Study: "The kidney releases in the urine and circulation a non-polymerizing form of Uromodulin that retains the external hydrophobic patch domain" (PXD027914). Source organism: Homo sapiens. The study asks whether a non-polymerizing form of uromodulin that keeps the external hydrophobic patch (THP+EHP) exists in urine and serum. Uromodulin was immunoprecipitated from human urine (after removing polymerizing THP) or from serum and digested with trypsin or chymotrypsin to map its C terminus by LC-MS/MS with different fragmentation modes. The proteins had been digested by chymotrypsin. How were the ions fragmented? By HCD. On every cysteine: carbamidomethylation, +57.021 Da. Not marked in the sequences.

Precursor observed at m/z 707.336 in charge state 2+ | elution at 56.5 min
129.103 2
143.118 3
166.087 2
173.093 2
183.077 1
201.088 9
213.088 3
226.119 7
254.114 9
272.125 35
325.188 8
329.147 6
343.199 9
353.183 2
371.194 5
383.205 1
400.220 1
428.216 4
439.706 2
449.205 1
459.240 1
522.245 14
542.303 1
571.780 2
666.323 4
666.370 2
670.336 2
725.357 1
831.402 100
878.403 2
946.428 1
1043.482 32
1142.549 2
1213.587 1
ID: EAAVPDPREPGEF - 99%
Calculated monoisotopic mass: 1412.6572 Da; Explained intensity: 85%; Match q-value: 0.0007; Residues whose order the peaks leave open: E1-A2, P7-E9, P10-E12
Assignments: 166.087 is y_1, 173.093 is a_2, 183.077 is b_2-H2O, 201.088 is b_2, 213.088 is internal PD, 254.114 is b_3-H2O, 272.125 is b_3, 343.199 is a_4, 353.183 is b_4-H2O, 371.194 is b_4, 383.205 is internal PRE, 449.205 is y_4, 522.245 is y_9²⁺, 571.780 is y_10²⁺, 666.323 is internal PREPGE, 831.402 is y_7, 946.428 is y_8, 1043.482 is y_9, 1142.549 is y_10, 1213.587 is y_11